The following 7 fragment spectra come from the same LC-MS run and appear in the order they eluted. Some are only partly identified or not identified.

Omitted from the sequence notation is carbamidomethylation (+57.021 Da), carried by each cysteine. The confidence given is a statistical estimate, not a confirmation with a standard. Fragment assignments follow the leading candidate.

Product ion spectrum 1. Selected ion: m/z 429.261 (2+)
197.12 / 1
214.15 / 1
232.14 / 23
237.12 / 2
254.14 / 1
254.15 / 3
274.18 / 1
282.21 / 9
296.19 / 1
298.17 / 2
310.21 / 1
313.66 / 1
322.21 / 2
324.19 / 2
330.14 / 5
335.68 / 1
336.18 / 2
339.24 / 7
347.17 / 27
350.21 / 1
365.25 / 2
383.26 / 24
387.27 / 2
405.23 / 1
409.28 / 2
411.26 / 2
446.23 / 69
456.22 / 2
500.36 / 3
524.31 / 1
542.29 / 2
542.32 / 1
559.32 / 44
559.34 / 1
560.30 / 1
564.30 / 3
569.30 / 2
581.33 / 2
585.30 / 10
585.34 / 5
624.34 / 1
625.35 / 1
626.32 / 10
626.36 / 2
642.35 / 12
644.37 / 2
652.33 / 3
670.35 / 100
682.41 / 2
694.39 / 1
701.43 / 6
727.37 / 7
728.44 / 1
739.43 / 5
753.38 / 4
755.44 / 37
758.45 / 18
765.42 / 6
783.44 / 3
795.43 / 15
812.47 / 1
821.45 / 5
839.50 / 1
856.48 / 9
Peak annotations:
274.18 → y_2
387.27 → y_3
500.36 → y_4
701.43 → y_6
758.45 → y_7
Top candidate: VGSNLLVR (75%)

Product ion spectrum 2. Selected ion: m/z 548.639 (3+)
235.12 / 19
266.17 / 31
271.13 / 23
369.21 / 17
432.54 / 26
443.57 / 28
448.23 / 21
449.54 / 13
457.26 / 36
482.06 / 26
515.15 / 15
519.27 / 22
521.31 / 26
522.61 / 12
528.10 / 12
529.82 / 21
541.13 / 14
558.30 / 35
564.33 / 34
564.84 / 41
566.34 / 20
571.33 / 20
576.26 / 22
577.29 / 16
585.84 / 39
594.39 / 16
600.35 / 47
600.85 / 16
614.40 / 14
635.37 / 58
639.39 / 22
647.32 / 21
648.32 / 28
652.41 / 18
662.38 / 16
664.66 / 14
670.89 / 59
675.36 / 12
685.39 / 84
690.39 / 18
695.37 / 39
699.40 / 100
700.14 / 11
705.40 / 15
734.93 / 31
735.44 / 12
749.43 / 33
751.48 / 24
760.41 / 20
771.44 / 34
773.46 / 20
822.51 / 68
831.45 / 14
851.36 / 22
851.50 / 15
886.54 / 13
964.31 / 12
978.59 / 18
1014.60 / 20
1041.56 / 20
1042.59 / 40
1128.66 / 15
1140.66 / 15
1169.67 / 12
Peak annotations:
751.48 → b_7
822.51 → b_8
564.33 → b_11 2+
635.37 → b_13 2+
670.89 → b_14 2+
699.40 → b_15 2+
662.38 → b_14-NH3 2+
690.39 → b_15-H2O 2+
519.27 → int. PHAAAA
564.84 → b_11 2+ isotope
Top candidate: VEKPLALAPHAAAAGVE (60%)

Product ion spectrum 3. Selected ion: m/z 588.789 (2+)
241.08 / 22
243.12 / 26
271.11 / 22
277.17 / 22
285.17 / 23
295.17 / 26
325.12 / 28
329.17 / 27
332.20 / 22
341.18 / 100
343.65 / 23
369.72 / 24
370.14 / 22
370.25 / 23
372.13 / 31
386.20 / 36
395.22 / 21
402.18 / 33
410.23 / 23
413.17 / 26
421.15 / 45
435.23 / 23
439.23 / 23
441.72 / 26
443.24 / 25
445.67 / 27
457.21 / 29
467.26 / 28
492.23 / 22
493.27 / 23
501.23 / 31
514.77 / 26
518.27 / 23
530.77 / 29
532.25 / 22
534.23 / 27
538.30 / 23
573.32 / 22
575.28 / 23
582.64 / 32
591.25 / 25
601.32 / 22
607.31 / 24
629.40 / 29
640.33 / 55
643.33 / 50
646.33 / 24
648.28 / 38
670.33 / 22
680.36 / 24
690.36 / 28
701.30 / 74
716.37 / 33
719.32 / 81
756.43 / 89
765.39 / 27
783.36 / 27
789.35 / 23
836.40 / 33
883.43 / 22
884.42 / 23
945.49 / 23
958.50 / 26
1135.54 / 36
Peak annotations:
421.15 → y_4
534.23 → y_5
648.28 → y_6
719.32 → y_7
643.33 → b_7
756.43 → b_8
958.50 → b_10
701.30 → y_7-H2O
341.18 → b_4-H2O
Top candidate: ASTVVANLSDAE (75%)

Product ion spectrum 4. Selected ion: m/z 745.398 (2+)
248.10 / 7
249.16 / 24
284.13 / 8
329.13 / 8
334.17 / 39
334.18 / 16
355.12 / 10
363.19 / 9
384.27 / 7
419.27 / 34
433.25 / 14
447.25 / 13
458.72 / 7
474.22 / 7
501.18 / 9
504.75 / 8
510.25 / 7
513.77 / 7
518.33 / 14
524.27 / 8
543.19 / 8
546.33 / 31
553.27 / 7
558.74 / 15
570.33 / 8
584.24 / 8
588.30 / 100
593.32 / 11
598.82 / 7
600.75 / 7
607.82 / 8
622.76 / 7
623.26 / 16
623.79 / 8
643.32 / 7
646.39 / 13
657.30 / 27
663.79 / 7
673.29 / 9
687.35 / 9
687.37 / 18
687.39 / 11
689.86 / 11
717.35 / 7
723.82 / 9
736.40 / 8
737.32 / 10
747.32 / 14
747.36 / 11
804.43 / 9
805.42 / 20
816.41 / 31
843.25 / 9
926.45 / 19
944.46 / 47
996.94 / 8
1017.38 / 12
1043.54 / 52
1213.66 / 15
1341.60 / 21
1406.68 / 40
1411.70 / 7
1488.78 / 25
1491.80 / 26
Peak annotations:
363.19 → y_3
588.30 → y_5
687.37 → y_6
816.41 → y_7
944.46 → y_8
1043.54 → y_9
1213.66 → y_11
334.18 → b_3
546.33 → b_5
474.22 → y_4-NH3
926.45 → y_8-H2O
598.82 → y_11-NH3 2+
249.16 → a_2
736.40 → precursor-H2O 2+
Top candidate: LYGLVQEVPQSEK (99%)
Bond coverage: 8 of 12
Termini: one end was not made by the enzyme

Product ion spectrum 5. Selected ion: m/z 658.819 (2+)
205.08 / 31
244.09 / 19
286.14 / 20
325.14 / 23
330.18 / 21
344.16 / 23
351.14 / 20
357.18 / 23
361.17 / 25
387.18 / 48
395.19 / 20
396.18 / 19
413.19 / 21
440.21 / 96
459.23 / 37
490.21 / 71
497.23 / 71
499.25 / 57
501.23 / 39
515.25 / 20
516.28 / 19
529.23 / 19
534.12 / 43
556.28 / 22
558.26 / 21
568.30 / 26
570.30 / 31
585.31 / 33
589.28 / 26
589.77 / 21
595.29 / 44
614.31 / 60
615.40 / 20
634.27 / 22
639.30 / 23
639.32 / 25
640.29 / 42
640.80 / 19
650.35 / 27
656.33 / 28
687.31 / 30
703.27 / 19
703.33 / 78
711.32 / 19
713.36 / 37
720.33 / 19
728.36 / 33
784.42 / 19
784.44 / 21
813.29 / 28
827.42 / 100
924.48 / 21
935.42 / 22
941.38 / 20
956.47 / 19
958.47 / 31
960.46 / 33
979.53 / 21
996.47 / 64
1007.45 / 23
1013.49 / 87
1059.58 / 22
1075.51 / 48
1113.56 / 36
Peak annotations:
205.08 → y_2
361.17 → y_4
490.21 → y_5
589.28 → y_6
703.33 → y_7
960.46 → y_10
244.09 → b_3
357.18 → b_4
515.25 → b_6
614.31 → b_7
728.36 → b_8
827.42 → b_9
956.47 → b_10
1013.49 → b_11
286.14 → y_3-H2O
440.21 → b_5-H2O
497.23 → b_6-H2O
711.32 → b_8-NH3
996.47 → b_11-NH3
Top candidate: DGALTGVNVEGVGE (99%)
Bond coverage: 9 of 13
Termini: one end was not made by the enzyme

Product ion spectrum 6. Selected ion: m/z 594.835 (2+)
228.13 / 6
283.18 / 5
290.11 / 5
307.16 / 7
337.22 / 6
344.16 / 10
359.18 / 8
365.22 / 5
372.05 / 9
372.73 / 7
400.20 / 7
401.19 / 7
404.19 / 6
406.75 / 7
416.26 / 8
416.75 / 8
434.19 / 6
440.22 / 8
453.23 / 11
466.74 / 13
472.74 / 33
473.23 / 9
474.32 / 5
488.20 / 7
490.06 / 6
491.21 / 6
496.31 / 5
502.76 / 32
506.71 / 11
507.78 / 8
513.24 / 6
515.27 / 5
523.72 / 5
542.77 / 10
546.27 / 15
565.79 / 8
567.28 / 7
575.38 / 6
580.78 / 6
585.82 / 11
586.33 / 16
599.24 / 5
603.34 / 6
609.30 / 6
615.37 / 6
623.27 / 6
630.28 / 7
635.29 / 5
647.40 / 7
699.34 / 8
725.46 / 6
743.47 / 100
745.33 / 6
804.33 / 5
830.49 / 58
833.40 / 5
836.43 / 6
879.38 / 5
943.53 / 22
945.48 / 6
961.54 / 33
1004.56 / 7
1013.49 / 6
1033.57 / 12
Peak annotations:
474.32 → y_4
575.38 → y_5
743.47 → y_7
830.49 → y_8
961.54 → y_9
228.13 → b_3
359.18 → b_4
725.46 → y_7-H2O
406.75 → y_8-H2O 2+
943.53 → y_9-H2O
507.78 → y_10-H2O 2+
585.82 → precursor-H2O 2+
586.33 → precursor-NH3 2+
496.31 → int. PATLL
Top candidate: GVAMSPATLLTK (80%)

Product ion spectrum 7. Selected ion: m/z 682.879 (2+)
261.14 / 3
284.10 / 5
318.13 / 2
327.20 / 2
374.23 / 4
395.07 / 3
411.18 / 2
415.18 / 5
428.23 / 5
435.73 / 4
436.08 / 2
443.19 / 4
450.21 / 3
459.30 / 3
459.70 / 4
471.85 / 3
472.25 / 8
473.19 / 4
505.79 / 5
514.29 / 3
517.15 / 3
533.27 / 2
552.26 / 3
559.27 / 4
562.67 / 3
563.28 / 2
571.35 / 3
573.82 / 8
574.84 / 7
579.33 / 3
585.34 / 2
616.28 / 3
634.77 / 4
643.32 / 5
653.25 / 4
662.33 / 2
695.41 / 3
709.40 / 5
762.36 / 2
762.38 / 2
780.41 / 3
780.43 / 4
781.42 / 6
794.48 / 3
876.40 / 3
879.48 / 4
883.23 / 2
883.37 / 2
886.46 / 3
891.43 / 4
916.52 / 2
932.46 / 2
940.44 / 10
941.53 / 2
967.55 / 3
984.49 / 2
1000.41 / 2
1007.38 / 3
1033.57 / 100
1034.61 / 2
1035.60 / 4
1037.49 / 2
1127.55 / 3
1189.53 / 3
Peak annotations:
374.23 → y_3
709.40 → y_6
780.43 → y_7
879.48 → y_8
1033.57 → y_10
573.82 → y_11 2+
585.34 → b_6
Top candidate: FAIPGVASTFNLK (98%)
Bond coverage: 6 of 12
Termini: one end was not made by the enzyme

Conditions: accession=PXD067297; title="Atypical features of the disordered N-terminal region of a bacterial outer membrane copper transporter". Sample origin: Caulobacter vibrioides NA1000. Conditions of this sample: strain: NA1000; medium: PYE. Proteins were digested with trypsin. These spectra were measured on timsTOF Pro.